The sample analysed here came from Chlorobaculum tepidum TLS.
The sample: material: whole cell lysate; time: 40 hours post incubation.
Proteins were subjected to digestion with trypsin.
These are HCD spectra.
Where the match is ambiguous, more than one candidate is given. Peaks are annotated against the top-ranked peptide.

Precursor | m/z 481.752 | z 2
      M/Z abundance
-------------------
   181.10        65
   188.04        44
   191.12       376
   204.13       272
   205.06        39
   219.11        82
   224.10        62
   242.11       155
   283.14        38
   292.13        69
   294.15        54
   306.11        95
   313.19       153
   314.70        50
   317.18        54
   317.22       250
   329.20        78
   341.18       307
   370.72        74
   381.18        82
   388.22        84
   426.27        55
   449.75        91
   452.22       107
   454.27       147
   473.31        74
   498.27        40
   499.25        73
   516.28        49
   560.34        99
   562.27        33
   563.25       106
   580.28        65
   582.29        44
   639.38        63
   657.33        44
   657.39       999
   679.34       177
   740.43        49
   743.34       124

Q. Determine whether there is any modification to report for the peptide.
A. Yes, the peptide carries oxidation on M3.

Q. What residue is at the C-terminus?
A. Lysine, K.

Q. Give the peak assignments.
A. 204.13 y2 | 317.22 y3 | 473.31 y5 | 560.34 y6 | 657.39 y7 | 329.20 y7 2+ | 306.11 b3 | 639.38 y7-H2O | 740.43 y8-CH4SO | 242.11 b3-CH4SO | 582.29 b7-CH4SO | 449.75 prec-CH4SO 2+ | 341.18 internal PSGV | 454.27 internal PSGVI

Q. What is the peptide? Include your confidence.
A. TGM[Oxidation]PSGVIGK, probability 0.99
Probable co-eluting peptide: AFYQASM[Oxidation]K, 2+, precursor 481.23. Ions: 219.11 b2 | 294.15 y2 | 381.18 y3 | 452.22 y4 | 580.28 y5 | 743.34 y6